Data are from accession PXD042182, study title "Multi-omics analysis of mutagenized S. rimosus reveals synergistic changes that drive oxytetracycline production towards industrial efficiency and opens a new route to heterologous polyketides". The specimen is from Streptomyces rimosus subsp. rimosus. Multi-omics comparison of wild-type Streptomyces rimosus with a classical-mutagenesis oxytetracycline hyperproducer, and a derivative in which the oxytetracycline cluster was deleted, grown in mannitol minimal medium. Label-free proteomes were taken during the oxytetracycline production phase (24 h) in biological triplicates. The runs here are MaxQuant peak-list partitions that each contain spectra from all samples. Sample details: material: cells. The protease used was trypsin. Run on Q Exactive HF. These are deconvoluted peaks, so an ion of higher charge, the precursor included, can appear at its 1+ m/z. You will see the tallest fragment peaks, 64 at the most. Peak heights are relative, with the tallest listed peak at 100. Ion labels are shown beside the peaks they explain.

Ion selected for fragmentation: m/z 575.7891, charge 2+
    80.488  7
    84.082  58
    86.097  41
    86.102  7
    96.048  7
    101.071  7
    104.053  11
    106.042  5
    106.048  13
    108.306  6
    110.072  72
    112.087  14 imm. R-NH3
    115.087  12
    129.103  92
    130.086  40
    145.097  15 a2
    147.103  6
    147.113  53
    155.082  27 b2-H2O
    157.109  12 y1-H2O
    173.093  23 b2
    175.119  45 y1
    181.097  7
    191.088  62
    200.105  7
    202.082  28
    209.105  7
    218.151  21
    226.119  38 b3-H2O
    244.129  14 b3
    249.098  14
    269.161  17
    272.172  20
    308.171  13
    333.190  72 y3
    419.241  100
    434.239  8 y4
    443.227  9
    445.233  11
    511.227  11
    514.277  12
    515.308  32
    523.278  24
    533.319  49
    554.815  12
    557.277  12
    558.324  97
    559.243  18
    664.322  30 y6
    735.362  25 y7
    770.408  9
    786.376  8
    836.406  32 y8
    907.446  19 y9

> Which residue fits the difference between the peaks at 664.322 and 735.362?
The peaks are 71.040 apart, matching alanine (A) with residue mass 71.037.

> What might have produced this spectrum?
ATAATATETGTR
Certainty: firm
Close rivals: n/a

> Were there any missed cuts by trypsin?
No missed cleavages.